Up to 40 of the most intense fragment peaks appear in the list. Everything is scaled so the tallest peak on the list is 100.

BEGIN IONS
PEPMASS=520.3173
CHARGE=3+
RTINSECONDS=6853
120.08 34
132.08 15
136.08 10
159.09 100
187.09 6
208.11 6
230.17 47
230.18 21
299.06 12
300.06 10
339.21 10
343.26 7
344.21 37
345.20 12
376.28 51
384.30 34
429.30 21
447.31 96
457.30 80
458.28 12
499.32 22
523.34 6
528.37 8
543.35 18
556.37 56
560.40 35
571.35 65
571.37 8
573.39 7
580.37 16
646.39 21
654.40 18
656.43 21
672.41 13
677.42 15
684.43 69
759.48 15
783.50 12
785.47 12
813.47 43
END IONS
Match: [+229.1629]-NLVQEWLAK[+229.1629]
Estimated confidence: 0.99
Modified residues: a TMT 6/10/11-plex tag on the N-terminus and a TMT 6/10/11-plex tag on K9; Formula: C67[13C]8H121N15[15N]2O18; Calculated mass: 1557.9285 Da; Error: +1.0 ppm; Explained intensity: 60%; Neutral mass: 1557.930 Da; Order taken from the database: none
Explained peaks:
159.09,imm. W
230.17,intact tag
344.21,b(1)
376.28,y(1)
429.30,a(2)
447.31,y(2)
457.30,b(2)
528.37,a(3)
556.37,b(3)
560.40,y(3)
684.43,b(4)
785.47,a(5)
813.47,b(5)

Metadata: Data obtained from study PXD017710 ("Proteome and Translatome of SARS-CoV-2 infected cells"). Organism of origin: Homo sapiens. Peptides were generated by digestion with trypsin. The fragmentation method was HCD, and the measurements were made on Q Exactive HF.